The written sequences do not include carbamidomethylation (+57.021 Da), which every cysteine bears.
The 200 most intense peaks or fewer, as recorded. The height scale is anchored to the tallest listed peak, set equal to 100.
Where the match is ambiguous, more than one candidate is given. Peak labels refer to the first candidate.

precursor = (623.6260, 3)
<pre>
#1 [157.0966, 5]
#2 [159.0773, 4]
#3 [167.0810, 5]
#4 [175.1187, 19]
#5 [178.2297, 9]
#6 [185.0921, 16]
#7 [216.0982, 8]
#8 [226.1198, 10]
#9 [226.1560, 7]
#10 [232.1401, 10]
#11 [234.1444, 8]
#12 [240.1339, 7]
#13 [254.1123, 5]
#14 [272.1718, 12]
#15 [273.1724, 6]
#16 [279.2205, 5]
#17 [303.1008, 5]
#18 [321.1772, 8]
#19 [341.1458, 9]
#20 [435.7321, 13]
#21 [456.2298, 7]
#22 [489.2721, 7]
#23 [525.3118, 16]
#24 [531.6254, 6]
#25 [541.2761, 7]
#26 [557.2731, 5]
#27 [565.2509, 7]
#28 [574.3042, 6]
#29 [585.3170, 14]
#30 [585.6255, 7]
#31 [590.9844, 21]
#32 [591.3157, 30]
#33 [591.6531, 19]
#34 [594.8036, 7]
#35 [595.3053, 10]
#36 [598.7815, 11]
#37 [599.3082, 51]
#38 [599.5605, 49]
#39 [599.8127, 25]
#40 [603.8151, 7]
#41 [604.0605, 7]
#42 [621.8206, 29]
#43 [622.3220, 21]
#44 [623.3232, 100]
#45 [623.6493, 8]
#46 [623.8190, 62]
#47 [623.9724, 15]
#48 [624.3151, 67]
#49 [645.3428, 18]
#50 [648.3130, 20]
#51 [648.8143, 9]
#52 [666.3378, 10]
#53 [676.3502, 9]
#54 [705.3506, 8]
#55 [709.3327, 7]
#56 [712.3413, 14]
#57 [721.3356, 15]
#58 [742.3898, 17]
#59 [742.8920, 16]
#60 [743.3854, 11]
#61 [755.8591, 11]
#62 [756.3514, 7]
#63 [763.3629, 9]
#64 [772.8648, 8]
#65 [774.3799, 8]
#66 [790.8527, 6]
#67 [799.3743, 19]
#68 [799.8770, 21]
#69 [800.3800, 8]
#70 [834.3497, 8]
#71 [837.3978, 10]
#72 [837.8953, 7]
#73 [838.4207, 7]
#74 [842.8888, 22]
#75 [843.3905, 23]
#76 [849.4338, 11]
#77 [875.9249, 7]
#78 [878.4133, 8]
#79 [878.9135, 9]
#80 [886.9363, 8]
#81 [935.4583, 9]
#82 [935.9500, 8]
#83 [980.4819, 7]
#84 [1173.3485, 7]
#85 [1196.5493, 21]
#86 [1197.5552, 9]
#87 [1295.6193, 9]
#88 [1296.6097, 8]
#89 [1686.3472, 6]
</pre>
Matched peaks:
y2	234.1444
y3	321.1772
y5	565.2509
y7	721.3356
y8	849.4338
y9	980.4819
y11	1196.5493
y11++	598.7815
y12	1295.6193
y12++	648.3130
y13++	712.3413
y14++	755.8591
y15++	799.3743
y16++	842.8888
y17++	878.4133
b2	185.0921
y15-NH3++	790.8527
b2-H2O	167.0810
b3-H2O	254.1123
b4-H2O	341.1458
a2	157.0966
y12++ M+1	648.8143
y15++ M+1	799.8770
y15++ M+2	800.3800
y16++ M+1	843.3905
y17++ M+1	878.9135
y11 M+1	1197.5552
Sequences that fit: {"[Acetyl]-AASSSQVSEMKGVEDSSK": "99%"}
Mods: acetylation on the N-terminus; Formula: C74H125N21O33S; Calculated monoisotopic mass: 1867.8469 Da; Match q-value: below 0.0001; From protein: Proline-rich transmembrane protein 2 (Prrt2, E9PUL5); Location: 2-19; Protein's organism: Mus musculus; Neutral mass: 1867.856 Da

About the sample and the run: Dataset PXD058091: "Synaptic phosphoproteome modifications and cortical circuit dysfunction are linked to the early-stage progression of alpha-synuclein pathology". The material is from Mus musculus. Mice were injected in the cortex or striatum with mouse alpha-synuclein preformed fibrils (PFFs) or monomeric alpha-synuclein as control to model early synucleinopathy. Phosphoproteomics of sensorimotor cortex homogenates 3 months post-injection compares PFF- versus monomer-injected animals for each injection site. Experimental condition: strain: C57; material: sensorimotor cortex homogenate; treatment: monomeric alpha-synuclein (control); time: 3 months post-injection; extract: phosphopeptide enrichment (PolyMAC). Proteolysis: trypsin. Setup: Orbitrap Fusion Lumos, HCD.